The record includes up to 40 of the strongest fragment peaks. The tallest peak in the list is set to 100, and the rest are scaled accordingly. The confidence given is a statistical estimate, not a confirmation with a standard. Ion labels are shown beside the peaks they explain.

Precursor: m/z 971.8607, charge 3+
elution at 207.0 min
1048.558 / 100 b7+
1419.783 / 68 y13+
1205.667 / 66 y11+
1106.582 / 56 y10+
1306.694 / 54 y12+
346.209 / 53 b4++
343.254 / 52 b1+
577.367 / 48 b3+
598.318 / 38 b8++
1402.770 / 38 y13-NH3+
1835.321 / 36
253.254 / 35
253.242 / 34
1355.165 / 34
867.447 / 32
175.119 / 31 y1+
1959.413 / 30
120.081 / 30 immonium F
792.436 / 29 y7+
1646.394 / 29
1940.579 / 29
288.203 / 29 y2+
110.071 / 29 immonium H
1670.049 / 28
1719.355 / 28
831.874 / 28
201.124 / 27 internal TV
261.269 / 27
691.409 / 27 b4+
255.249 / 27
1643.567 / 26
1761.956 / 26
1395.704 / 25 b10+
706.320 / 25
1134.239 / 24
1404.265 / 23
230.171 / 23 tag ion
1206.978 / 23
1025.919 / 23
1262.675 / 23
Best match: (tmt)-LPHNLEDFAEVITVNTVGSFNVIR
Reliability: high
Calculated mass: 2912.5599 Da
Intensity explained: 58%
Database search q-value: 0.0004

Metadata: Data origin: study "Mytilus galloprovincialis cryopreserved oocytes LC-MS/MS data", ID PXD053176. Sample from Mytilus galloprovincialis. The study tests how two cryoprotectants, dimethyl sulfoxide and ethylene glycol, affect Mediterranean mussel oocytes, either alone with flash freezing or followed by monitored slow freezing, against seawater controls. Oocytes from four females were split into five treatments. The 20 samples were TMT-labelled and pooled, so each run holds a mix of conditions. Experimental condition: material: oocytes; multiplexed conditions: seawater control, DMSO 1.5 M, ethylene glycol 1.5 M, each cryoprotectant with flash freezing or monitored slow freezing; fraction: 8. Peptides were generated by digestion with trypsin. Instrument = LTQ Orbitrap Elite.